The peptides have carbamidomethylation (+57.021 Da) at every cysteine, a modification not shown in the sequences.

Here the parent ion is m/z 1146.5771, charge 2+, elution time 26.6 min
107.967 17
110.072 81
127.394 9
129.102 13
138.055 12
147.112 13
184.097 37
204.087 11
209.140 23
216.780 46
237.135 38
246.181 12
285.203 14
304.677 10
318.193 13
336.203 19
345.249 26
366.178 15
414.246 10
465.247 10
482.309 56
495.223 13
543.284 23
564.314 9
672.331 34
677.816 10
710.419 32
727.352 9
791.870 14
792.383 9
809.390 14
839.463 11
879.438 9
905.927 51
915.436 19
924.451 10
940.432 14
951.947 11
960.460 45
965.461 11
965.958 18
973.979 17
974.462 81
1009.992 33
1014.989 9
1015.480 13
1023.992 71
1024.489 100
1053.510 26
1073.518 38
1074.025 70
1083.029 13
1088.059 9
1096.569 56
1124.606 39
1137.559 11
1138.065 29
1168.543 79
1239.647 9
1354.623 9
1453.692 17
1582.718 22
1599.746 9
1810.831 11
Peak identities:
- 110.07: Imm-H
- 129.10: y1-H2O
- 147.11: y1
- 209.14: int. HV-CO
- 237.14: int. HV
- 246.18: y2
- 285.20: b2
- 336.20: int. HVV
- 345.25: y3
- 366.18: int. K(+100.02)H
- 414.25: b3
- 465.25: int. K(+100.02)HV
- 482.31: y4
- 495.22: int. EK(+100.02)H
- 543.28: b4
- 564.31: int. K(+100.02)HVV
- 672.33: b5
- 677.82: b10++
- 710.42: y5
- 727.35: b11++
- 791.87: b12++
- 809.39: b6
- 839.46: y6
- 905.93: b13++
- 940.43: b7
- 965.46: b14-H2O++
- 965.96: b14-H2O++ isotope
- 974.46: b14++
- 1014.99: b15-H2O++
- 1015.48: b15-NH3++
- 1023.99: b15++
- 1024.49: b15++ isotope
- 1053.51: b8
- 1073.52: b16++
- 1074.03: b16++ isotope
- 1124.61: y8
- 1137.56: prec-H2O++
- 1138.07: prec-NH3++
- 1168.54: b9
- 1239.65: y9
- 1354.62: b10
- 1453.69: b11
- 1582.72: b12
- 1810.83: b13
Best match: RKEEEHMIDWVEK(+100.02)HVVK
Chance of being right: 0.99
Molecular formula: C101H158N28O31S; Monoisotopic mass: 2291.1369 Da; Backbone bonds with an ion: 15 of 16; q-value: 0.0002; Protein: ATP synthase peripheral stalk subunit b, mitochondrial (Atp5pb, Q9CQQ7); Position in protein: 209-225; Precursor neutral mass: 2291.140 Da; Order not fixed by the main ion series: R1-K2

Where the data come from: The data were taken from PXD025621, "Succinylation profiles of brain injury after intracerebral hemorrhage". In terms of species, the sample is from Mus musculus. The sample: strain: C57BL/6; material: brain tissue; treatment: sham (saline injection); time: 3 days after surgery; extract: succinyllysine-enriched peptides. Cleavage enzyme: trypsin. Spectra were recorded on Q Exactive HF using HCD fragmentation.